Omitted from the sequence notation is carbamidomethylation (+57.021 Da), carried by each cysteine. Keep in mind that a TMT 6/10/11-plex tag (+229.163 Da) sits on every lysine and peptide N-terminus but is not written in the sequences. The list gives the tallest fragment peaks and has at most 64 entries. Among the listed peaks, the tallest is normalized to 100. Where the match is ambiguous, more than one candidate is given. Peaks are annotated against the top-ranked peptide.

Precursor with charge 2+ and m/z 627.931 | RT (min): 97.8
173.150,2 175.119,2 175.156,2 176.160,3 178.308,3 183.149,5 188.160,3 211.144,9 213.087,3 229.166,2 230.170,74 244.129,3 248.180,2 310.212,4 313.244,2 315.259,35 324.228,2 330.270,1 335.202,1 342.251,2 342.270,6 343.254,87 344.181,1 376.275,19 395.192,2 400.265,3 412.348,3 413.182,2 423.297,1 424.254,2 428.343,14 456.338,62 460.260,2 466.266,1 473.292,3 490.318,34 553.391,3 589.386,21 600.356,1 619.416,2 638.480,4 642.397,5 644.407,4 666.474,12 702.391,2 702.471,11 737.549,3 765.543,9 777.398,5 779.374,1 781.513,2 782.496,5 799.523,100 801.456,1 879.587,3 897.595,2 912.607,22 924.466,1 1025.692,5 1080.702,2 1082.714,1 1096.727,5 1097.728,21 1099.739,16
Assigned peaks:
y1 +K 376.28
y2 +N 490.32
y3 +V 589.39
y4 +L 702.47
y5 +P 799.52
y5²⁺ 400.27
y6 +L 912.61
b1 +L 343.25
b2 +L 456.34
b3 +P 553.39
b4 +L 666.47
b5 +V 765.54
b6 +N 879.59
y2-NH3 473.29
y5-NH3 782.50
a1 315.26
a2 428.34
a4 638.48
a5 737.55
prec-NH3²⁺ 619.42
LP-CO internal 183.15
LP internal 211.14
PLV internal 310.21
LPL internal 324.23
LPLV internal 423.30
PLVN internal 424.25
intact tag 230.17
Rank 1: LLPLVNK
P(correct): 95%
Lower-ranked matches: none found
Modifications: only the fixed ones
Calculated monoisotopic mass: 1253.8477 Da
Explained intensity: 82%
Cleavages seen: 6 of 6

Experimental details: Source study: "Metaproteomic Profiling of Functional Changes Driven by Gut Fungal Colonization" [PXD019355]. The material is from Mus musculus. Recorded for this sample: material: jejunal tissue. Proteins were cut into peptides with trypsin. MS instrument: Orbitrap Fusion Lumos | fragmentation: HCD.